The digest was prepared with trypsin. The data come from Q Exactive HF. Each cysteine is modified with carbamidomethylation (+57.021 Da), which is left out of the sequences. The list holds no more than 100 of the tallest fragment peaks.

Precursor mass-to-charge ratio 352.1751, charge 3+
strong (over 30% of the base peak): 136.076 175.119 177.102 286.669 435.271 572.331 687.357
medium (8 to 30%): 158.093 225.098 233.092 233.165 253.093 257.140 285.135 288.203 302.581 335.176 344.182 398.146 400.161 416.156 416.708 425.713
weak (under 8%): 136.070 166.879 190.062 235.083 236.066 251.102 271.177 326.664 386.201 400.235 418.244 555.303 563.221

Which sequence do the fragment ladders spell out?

Precursor neutral mass is 1053.503 Da (m/z 352.1751, charge state 3+).

In the y series, reading runs from the C-terminus and begins at water plus a proton (19.018):
y1 175.119: +156.101 = R
y2 288.203: +113.084 = L/I
y3 435.271: +147.068 = F
y4 572.331: +137.060 = H
y5 687.357: +115.026 = D
Whole peptide (MH+) minus the last y ion: 367.15 = a gap that this step does not resolve

These singly charged ions give only part of the sequence: (367.15 Da)DHFLR. Leu and Ile weigh the same, so both are written L.

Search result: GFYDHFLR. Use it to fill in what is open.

The gap of 367.15 is GFY, calculated 367.153.
The peptide's calculated mass is 1053.503 Da.

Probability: 99%
Assignments: 136.076 = imm Y | 158.093 = y1-NH3 | 175.119 = y1 | 177.102 = a2 | 225.098 = int. DH-CO | 253.093 = int. DH | 257.140 = int. HF-CO | 271.177 = y2-NH3 | 285.135 = int. HF | 286.669 = y4++ | 288.203 = y2 | 335.176 = y5-H2O++ | 344.182 = y5++ | 400.161 = int. DHF | 416.156 = int. YDH | 416.708 = y6-H2O++ | 418.244 = y3-NH3 | 425.713 = y6++ | 435.271 = y3 | 555.303 = y4-NH3 | 563.221 = int. FYDH | 572.331 = y4 | 687.357 = y5